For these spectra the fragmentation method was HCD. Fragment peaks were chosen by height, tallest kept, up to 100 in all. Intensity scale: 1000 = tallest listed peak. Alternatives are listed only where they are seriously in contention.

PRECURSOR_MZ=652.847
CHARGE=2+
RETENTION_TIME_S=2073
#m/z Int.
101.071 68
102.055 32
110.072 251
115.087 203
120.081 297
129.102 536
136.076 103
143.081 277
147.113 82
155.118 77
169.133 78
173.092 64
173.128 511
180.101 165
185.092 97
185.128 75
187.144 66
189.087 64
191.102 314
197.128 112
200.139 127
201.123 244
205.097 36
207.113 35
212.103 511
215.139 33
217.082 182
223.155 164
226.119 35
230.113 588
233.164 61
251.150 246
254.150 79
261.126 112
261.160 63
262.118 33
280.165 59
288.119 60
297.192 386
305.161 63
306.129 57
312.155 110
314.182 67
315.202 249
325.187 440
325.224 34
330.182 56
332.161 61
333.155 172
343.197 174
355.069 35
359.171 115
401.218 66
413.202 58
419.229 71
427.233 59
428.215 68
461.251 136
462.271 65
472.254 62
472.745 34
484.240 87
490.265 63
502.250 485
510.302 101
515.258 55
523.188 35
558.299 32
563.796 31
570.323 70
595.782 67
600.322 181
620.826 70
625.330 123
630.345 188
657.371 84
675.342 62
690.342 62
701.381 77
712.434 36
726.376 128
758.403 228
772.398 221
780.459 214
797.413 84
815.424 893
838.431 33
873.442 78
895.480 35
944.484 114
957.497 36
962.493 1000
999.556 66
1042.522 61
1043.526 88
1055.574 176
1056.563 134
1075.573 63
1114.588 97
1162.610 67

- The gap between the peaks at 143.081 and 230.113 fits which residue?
  Difference 87.032, in line with serine (S) (residue mass 87.032).

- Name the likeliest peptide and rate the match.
  AASIFGGAKPVDTA 99%

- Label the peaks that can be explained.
  191.102 -> y2 | 306.129 -> y3 | 502.250 -> y5 | 630.345 -> y6 | 701.381 -> y7 | 758.403 -> y8 | 815.424 -> y9 | 962.493 -> y10 | 1075.573 -> y11 | 1162.610 -> y12 | 143.081 -> b2 | 230.113 -> b3 | 343.197 -> b4 | 490.265 -> b5 | 675.342 -> b8 | 999.556 -> b11 | 1114.588 -> b12 | 173.092 -> y2-H2O | 288.119 -> y3-H2O | 484.240 -> y5-H2O | 797.413 -> y9-H2O | 944.484 -> y10-H2O | 472.745 -> y10-H2O++ | 212.103 -> b3-H2O | 325.187 -> b4-H2O | 472.254 -> b5-H2O | 115.087 -> a2 | 315.202 -> a4 | 462.271 -> a5 | 169.133 -> int(PV-CO) | 173.128 -> int(SI-CO) | 189.087 -> int(DT-CO) | 197.128 -> int(PV) | 200.139 -> int(AK) | 201.123 -> int(SI) | 205.097 -> int(FG) | 217.082 -> int(DT) | 233.164 -> int(IF-CO) | 261.160 -> int(IF) | 262.118 -> int(FGG) | 297.192 -> int(AKP) | 312.155 -> int(PVD) | 314.182 -> int(GGAK) | 325.224 -> int(KPV) | 333.155 -> int(FGGA) | 413.202 -> int(PVDT) | 419.229 -> int(ASIF) | 120.081 -> immonium F